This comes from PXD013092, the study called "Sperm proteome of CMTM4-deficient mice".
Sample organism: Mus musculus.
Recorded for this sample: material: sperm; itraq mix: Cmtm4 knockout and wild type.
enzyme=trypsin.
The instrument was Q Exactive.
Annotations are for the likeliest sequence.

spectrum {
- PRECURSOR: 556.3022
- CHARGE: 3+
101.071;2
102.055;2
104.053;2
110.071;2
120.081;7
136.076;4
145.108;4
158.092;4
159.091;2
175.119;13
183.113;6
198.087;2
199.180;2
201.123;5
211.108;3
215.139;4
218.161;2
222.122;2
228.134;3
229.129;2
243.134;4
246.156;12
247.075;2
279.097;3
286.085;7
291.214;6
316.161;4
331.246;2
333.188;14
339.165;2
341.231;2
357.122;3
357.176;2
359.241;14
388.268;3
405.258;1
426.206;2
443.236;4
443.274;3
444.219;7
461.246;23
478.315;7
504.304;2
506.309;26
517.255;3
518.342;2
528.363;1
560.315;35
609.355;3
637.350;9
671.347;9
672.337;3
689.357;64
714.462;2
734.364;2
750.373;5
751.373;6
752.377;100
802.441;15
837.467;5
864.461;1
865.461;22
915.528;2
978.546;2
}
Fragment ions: 175.119 -> y1 | 333.188 -> y3 | 461.246 -> y4 | 560.315 -> y5 | 689.357 -> y6 | 802.441 -> y7 | 915.528 -> y8 | 246.156 -> b1 | 359.241 -> b2 | 506.309 -> b3 | 637.350 -> b4 | 752.377 -> b5 | 865.461 -> b6 | 978.546 -> b7 | 158.092 -> y1-17 | 229.129 -> y2-17 | 316.161 -> y3-17 | 443.236 -> y4-18 | 444.219 -> y4-17 | 222.122 -> y4-18(2+) | 671.347 -> y6-18 | 672.337 -> y6-17 | 341.231 -> b2-18 | 734.364 -> b5-18 | 218.161 -> a1 | 331.246 -> a2 | 478.315 -> a3 | 609.355 -> a4 | 837.467 -> a6 | 215.139 -> int(IE-28) | 228.134 -> int(VQ) | 243.134 -> int(IE) | 247.075 -> int(MD) | 339.165 -> int(EVQ-18) | 357.176 -> int(EVQ) | 101.071 -> Q immonium | 102.055 -> E immonium | 104.053 -> M immonium | 120.081 -> F immonium | 145.108 -> intact tag
Top candidate: (itraq4)-TIFMDLIEVQSAR - 99%
Backbone bonds with an ion: 11 of 12
From protein: Peroxisomal acyl-coenzyme A oxidase 3 (Acox3, Q9EPL9)
Location: 372-384
Observed mass: 1665.885 Da
Order not shown by the fragments: S11-A12